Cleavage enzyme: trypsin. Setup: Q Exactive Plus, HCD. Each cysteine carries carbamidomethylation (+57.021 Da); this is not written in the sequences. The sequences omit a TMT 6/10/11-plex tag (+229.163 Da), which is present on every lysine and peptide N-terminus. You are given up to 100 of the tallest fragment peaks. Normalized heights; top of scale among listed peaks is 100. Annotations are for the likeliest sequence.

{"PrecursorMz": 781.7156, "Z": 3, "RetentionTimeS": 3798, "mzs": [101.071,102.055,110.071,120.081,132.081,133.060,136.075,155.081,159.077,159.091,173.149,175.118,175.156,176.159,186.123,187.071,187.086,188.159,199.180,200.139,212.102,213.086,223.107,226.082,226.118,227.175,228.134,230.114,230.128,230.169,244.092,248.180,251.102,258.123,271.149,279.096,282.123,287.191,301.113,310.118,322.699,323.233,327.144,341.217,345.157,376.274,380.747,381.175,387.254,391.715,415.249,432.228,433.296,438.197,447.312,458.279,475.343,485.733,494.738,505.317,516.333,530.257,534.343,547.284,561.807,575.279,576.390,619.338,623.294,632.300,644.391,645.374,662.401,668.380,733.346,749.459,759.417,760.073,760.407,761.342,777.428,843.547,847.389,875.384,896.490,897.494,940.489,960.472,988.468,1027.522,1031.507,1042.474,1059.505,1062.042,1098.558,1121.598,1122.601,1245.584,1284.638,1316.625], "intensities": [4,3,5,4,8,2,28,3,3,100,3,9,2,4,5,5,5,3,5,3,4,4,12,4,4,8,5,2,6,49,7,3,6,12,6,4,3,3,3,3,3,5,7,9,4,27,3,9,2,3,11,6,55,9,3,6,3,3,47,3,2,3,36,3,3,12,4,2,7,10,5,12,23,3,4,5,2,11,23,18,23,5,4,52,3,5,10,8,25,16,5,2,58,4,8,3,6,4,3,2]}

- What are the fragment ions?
  101.071 imm. Q | 102.055 imm. E | 136.075 imm. Y | 159.077 internal AS | 159.091 imm. W | 187.071 internal GE | 200.139 internal NL-CO | 212.102 internal QT-H2O | 223.107 internal SY-CO | 226.082 internal EN-H2O | 228.134 internal NL | 230.114 internal QT | 230.128 internal AW-CO | 230.169 cleaved tag | 244.092 internal EN | 251.102 internal SY | 258.123 internal AW | 279.096 internal YD | 287.191 b1 | 301.113 internal GEN | 322.699 y4-H2O++ | 327.144 internal WAS-H2O | 345.157 internal WAS | 376.274 y1 | 387.254 a2 | 415.249 b2 | 433.296 y2 | 516.333 y3-H2O | 534.343 y3 | 547.284 a3 | 575.279 b3 | 632.300 b4 | 644.391 y4-H2O | 645.374 y4-NH3 | 662.401 y4 | 733.346 a5 | 759.417 y5-H2O | 760.407 y5-NH3 | 761.342 b5 | 777.428 y5 | 847.389 a6 | 875.384 b6 | 940.489 y6 | 960.472 a7 | 988.468 b7 | 1027.522 y7 | 1031.507 a8 | 1042.474 b8-NH3 | 1059.505 b8 | 1098.558 y8 | 1245.584 b9 | 1284.638 y9 | 1316.625 b10

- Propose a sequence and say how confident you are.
  GQCGENLAWASYDQTGK, secure, 99%

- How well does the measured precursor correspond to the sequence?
  Error in ppm: -5.0 (calculated m/z 781.7195).

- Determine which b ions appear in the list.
  b1, b2, b3, b4, b5, b6, b7, b8, b9 and b10.

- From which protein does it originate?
  Golgi-associated plant pathogenesis-related protein 1 (Glipr2, Q9CYL5), residues 61 to 77.